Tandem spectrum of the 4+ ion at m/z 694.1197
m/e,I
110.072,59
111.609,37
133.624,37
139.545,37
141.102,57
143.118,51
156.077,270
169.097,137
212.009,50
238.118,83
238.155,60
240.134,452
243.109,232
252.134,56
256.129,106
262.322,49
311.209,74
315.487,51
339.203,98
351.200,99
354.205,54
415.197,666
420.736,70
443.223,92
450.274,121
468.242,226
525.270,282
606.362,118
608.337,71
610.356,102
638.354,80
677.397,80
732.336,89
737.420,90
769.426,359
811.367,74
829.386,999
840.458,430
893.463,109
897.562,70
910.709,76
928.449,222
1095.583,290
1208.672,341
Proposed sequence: YPPGVVGVAPTGIPAAVEGIVPSAMSLSH, strong, 90%
Modifications: none | Calculated monoisotopic mass: 2772.4520 Da | Mass error: -0.8 ppm | Explained intensity: 81%
Explained peaks:
110.072 imm H
141.102 internal AP-CO
156.077 y1
169.097 internal AP
238.118 internal PTG-H2O
240.134 internal PAA
243.109 y2
252.134 internal PPG
256.129 internal PTG
339.203 internal GIPA
351.200 internal PPGV
415.197 b4
443.223 y4
450.274 internal PPGVV
468.242 internal PAAVE
525.270 internal PAAVEG
732.336 y7
769.426 b8
811.367 y8-H2O
829.386 y8
840.458 b9
928.449 y9
1095.583 b12
1208.672 b13

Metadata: The sample originates from Homo sapiens. Fragmentation was carried out by HCD.